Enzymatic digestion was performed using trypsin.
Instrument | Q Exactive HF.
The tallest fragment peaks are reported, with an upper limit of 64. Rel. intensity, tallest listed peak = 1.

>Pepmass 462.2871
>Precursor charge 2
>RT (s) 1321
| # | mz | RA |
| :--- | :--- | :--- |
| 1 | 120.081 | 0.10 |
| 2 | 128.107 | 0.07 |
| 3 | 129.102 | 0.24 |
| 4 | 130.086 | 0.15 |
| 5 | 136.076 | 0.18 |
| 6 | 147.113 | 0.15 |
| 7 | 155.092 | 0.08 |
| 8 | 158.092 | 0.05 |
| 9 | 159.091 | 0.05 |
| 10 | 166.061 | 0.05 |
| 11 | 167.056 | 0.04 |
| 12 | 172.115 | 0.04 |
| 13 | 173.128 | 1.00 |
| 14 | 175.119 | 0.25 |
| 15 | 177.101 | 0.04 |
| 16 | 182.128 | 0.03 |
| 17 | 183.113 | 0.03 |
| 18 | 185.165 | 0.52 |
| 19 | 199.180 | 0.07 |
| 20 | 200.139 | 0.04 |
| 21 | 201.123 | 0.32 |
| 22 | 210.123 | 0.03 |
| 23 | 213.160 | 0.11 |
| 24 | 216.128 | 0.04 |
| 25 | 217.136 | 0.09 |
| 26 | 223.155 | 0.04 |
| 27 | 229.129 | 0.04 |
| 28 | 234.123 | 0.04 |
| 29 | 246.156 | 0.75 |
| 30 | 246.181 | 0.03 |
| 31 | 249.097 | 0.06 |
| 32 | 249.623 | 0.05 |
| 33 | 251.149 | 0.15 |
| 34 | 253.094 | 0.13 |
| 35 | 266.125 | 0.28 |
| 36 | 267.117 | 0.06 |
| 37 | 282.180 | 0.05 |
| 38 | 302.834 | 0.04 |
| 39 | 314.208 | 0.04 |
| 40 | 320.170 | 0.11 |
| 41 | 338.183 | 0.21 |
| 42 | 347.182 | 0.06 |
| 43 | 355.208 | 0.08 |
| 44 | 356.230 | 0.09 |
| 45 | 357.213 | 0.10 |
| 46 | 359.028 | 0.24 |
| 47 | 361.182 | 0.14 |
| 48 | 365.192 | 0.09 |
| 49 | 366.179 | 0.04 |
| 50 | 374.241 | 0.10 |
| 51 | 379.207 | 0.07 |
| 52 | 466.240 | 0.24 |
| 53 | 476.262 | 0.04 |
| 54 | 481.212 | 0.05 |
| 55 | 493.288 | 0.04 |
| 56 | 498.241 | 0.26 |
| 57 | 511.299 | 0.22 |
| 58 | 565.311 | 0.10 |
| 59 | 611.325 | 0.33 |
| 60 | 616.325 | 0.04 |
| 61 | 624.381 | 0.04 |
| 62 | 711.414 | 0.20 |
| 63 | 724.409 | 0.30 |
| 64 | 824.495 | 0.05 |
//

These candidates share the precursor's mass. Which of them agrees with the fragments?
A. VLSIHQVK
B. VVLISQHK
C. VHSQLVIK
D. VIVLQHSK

The answer is A.

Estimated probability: 99%
Peak annotations: 129.102 = y1-H2O+, 130.086 = y1-NH3+, 147.113 = y1+, 185.165 = a2+, 213.160 = b2+, 246.181 = y2+, 282.180 = b3-H2O+, 356.230 = y3-H2O+, 357.213 = y3-NH3+, 374.241 = y3+, 493.288 = y4-H2O+, 511.299 = y4+, 624.381 = y5+, 711.414 = y6+, 824.495 = y7+
Another precursor seems to contribute: SIILHDAR, charge 2, m/z 462.77; its peaks: 175.119 = y1+, 201.123 = b2+, 246.156 = y2+, 314.208 = b3+, 361.182 = y3+, 498.241 = y4+, 611.325 = y5+, 724.409 = y6+